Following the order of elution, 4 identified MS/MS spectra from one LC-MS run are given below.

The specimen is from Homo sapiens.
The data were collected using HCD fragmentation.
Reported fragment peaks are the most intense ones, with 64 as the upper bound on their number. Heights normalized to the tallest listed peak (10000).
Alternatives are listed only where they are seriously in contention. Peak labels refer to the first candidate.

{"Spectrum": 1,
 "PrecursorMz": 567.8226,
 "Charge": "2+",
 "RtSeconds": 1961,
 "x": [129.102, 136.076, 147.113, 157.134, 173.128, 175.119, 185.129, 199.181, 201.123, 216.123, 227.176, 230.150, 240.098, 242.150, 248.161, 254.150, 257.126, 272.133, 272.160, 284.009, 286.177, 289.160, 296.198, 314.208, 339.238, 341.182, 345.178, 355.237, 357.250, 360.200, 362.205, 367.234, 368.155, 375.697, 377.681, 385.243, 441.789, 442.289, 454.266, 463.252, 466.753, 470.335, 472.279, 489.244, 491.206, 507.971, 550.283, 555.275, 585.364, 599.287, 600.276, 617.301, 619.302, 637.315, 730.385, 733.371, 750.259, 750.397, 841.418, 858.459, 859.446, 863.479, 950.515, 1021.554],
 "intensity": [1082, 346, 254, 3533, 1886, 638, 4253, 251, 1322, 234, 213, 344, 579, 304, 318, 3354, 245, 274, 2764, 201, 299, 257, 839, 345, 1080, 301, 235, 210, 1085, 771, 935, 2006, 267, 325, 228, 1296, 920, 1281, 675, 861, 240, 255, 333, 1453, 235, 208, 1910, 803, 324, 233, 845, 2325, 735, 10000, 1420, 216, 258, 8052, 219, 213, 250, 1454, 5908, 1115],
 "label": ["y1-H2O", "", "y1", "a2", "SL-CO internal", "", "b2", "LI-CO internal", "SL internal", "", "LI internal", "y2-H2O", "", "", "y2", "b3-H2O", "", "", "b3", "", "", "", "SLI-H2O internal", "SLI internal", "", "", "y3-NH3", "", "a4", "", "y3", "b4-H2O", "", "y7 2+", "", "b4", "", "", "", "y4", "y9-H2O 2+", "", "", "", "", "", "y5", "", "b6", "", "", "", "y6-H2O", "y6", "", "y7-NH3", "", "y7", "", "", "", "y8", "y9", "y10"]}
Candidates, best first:
1. LASLISSTNTK [0.99]

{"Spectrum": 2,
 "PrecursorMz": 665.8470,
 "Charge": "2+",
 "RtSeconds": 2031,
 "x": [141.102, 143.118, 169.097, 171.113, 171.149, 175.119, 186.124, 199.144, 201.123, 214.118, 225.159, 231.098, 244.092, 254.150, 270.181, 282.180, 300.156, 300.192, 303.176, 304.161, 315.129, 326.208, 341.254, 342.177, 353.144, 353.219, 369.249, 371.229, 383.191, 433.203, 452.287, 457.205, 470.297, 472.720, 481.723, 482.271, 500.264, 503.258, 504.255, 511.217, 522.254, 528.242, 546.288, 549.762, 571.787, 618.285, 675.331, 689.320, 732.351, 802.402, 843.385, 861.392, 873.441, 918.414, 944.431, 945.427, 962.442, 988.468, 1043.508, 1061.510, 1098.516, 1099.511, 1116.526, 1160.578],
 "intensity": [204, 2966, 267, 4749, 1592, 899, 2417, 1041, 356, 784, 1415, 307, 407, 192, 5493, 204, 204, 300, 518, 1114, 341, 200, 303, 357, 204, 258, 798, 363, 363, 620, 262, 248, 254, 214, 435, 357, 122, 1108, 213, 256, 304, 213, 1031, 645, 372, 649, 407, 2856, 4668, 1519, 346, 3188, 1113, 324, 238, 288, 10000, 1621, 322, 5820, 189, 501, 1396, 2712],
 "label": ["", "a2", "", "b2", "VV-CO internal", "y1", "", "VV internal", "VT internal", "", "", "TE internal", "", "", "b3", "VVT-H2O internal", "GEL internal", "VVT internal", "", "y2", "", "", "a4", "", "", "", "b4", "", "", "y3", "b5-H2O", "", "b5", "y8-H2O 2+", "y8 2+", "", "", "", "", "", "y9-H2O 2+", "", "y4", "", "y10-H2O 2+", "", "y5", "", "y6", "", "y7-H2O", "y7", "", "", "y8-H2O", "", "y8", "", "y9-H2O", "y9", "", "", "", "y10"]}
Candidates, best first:
1. AVVVTEGELEER [0.99]

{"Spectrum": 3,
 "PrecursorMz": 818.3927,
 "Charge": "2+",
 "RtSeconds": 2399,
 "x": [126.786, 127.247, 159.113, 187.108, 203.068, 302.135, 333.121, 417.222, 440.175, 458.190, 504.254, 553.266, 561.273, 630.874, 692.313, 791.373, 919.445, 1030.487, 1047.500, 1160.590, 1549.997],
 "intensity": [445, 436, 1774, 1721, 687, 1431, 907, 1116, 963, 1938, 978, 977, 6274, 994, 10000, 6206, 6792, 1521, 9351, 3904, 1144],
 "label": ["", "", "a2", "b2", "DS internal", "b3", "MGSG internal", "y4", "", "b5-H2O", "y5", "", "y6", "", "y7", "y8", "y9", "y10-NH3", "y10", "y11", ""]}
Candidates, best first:
1. SVDSSIQQVMGSGGQR [0.99]

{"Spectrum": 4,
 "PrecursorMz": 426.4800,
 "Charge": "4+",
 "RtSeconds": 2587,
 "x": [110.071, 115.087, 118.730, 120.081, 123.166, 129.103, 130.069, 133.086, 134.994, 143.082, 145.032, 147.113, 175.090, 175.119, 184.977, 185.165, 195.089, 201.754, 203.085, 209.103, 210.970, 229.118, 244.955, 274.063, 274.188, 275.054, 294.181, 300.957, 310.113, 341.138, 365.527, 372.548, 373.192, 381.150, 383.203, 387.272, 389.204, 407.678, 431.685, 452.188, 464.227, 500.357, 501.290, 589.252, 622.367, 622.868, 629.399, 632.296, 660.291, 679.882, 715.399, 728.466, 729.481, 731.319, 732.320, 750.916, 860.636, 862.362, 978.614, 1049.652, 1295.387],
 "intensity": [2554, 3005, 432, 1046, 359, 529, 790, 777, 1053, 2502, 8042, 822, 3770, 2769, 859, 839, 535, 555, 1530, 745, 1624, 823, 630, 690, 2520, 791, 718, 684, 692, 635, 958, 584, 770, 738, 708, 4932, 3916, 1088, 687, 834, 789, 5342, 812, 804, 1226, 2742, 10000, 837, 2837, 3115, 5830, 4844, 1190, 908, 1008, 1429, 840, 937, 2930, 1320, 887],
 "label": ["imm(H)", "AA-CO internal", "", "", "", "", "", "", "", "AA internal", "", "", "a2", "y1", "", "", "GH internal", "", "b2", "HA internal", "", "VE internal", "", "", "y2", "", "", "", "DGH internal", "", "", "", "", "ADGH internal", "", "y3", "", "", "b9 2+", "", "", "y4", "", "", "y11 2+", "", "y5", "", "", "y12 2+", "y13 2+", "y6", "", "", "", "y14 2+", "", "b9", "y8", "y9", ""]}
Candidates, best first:
1. MAAADGHAHIVELLVR [0.90]